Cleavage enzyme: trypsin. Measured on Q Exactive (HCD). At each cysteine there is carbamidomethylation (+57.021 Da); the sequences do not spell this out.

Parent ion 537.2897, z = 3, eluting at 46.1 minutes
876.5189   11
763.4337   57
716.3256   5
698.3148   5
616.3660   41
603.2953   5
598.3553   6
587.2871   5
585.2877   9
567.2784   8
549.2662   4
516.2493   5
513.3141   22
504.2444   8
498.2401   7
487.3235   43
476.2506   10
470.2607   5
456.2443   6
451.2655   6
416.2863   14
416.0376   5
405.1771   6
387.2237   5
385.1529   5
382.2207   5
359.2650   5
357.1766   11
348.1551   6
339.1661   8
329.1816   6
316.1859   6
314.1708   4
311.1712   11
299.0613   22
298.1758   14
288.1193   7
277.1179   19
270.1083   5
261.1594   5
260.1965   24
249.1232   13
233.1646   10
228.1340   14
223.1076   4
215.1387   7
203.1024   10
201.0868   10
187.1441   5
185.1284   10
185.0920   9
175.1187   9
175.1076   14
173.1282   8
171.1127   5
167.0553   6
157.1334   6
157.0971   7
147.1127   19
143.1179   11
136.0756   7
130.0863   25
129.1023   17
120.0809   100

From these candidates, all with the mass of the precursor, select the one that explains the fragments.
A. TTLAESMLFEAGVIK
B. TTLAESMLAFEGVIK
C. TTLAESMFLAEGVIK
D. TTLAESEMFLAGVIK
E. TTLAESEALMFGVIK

A (TTLAESMLFEAGVIK). Totals of matched b and y ions: 13 for A, 11 for B, 10 for C, 9 for D and 8 for E.

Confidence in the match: almost certain, 99%
Ions assigned: 147.11 (y1), 260.20 (y2), 359.27 (y3), 416.29 (y4), 487.32 (y5), 616.37 (y6), 763.43 (y7), 382.22 (y7++), 876.52 (y8), 203.10 (b2), 316.19 (b3), 387.22 (b4), 603.30 (b6), 129.10 (y1-H2O), 130.09 (y1-NH3), 598.36 (y6-H2O), 185.09 (b2-H2O), 298.18 (b3-H2O), 585.29 (b6-H2O), 716.33 (b7-H2O), 175.11 (a2), 157.10 (internal-GV), 157.13 (internal-LA-CO), 185.13 (internal-LA), 187.14 (internal-TL-CO), 201.09 (internal-AE), 215.14 (internal-TL), 228.13 (internal-AGV), 233.16 (internal-LF-CO), 249.12 (internal-FE-CO), 261.16 (internal-LF), 270.11 (internal-AES-H2O), 277.12 (internal-FE), 288.12 (internal-AES), 314.17 (internal-LAE), 348.16 (internal-FEA), 357.18 (internal-EAGV), 405.18 (internal-FEAG), 120.08 (imm. F)